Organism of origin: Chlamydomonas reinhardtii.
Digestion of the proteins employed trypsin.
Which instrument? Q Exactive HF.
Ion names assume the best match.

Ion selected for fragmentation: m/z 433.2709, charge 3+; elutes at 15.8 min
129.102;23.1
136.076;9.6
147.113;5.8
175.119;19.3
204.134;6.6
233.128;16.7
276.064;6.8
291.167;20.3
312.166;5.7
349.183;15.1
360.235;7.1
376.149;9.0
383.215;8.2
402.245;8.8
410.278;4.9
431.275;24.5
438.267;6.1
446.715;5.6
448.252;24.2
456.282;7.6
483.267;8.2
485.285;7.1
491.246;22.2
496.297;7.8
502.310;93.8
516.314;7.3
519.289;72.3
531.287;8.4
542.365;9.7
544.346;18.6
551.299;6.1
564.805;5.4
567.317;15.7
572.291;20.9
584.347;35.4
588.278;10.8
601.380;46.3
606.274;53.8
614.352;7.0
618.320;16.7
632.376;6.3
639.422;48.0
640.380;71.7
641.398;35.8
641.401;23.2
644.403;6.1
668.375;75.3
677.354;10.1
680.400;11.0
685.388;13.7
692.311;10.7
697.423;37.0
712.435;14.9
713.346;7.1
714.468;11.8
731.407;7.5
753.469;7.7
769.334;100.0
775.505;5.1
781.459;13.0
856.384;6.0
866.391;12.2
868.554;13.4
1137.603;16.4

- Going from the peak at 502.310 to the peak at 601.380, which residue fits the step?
  Measured gap 99.070 versus residue mass 99.068: a match to valine (V).

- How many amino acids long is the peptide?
  12 residues in total.

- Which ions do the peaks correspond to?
  175.119 y1 +R, 360.235 y3 +GK, 431.275 y4 +A, 502.310 y5 +A, 601.380 y6 +V, 714.468 y7 +L, 456.282 b4, 584.347 b5 +Q, 697.423 b6 +L, 485.285 y5-NH3, 438.267 b4-H2O, 567.317 b5-NH3, 680.400 b6-NH3

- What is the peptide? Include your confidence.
  KVLDQLVAAGKR (prob. 99%)

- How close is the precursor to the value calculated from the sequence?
  Calculated m/z 433.2699 implies an error of +2.4 ppm.

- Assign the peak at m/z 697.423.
  The identity of the m/z 697.423 peak is b6: the first 6 residues (KVLDQL), charge 1+.